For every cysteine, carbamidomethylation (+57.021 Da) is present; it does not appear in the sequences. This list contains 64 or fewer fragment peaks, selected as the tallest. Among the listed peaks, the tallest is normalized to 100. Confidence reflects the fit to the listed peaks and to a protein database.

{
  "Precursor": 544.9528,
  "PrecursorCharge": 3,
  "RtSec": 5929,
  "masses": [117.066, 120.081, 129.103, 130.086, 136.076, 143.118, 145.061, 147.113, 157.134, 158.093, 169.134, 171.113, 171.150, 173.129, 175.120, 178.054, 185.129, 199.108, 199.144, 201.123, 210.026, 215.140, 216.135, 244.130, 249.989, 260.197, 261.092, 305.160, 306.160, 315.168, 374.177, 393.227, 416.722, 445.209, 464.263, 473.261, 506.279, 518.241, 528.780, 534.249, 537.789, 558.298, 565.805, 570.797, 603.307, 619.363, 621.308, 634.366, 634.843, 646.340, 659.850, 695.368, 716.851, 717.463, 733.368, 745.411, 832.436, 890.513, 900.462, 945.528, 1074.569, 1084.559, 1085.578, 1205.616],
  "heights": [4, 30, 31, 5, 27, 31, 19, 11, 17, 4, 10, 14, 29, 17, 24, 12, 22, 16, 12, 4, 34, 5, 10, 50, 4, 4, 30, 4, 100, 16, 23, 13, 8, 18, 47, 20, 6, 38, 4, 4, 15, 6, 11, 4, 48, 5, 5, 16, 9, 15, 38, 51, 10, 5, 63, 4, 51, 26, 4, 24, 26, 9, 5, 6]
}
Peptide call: SGVALMEIVSKPDMR
Estimated confidence: confident
Mods: none
Elemental formula: C69H121N19O22S2
Bonds covered: 12 of 14
Ions assigned: a2 (117.066) | int(VA-CO) (143.118) | b2 (145.061) | int(AL-CO) (157.134) | y1-NH3 (158.093) | int(VA) (171.113) | y1 (175.120) | int(AL) (185.129) | a3 (216.135) | b3 (244.130) | int(ME) (261.092) | y2 (306.160) | b4 (315.168) | int(LME) (374.177) | y7^2+ (416.722) | y8-H2O^2+ (464.263) | y8^2+ (473.261) | y4 (518.241) | y9-H2O^2+ (528.780) | y9^2+ (537.789) | y10^2+ (603.307) | y5 (646.340) | y11^2+ (659.850) | y12^2+ (695.368) | y6 (733.368) | y7 (832.436) | y8 (945.528) | y9 (1074.569) | y10 (1205.616)

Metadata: The digesting enzyme was trypsin. Instrument = Q Exactive.